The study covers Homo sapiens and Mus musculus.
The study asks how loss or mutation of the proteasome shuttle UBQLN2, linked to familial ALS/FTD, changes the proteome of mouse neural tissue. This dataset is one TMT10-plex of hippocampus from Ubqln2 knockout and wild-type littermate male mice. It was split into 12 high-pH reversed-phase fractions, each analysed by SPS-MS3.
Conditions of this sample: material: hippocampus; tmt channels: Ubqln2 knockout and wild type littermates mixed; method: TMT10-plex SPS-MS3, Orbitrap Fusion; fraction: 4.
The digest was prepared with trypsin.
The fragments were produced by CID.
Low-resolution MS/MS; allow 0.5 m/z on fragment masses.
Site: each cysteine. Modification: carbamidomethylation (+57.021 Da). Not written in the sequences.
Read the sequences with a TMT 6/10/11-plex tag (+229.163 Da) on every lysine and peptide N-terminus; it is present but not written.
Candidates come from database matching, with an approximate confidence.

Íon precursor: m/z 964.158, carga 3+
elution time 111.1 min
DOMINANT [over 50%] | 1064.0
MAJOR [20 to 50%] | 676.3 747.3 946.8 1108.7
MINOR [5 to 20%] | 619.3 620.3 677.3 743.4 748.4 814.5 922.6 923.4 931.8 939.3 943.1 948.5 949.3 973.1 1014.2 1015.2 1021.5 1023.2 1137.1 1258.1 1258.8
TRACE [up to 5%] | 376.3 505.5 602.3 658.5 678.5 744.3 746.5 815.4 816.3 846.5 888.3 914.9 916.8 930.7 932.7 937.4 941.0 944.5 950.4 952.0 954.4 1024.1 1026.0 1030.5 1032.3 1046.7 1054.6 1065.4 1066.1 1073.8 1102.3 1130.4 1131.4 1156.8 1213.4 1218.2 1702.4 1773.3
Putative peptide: SSPEIAPSDVTDESEAVTVAGNEK
Certainty: highly likely
Close rivals: none close
Calculated mass: 2889.4497 Da
Explained intensity: 53%
Bonds covered: 9 of 23
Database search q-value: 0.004
Organism: Mus musculus
Stretches of unproven order: S1-I5, P7-S8, D9-A16, V17-T18, N22-E23
Fragment assignments:
619.3  y(3)
676.3  y(4)
677.3  y(4) 13C
743.4  b(5)
744.3  b(5) 13C
747.3  y(5)
748.4  y(5) 13C
814.5  b(6)
815.4  b(6) 13C
846.5  y(6)
923.4  b(16)++
946.8  y(16)++
1014.2  b(18)-H2O++
1064.0  b(19)-H2O++
1258.1  b(23)++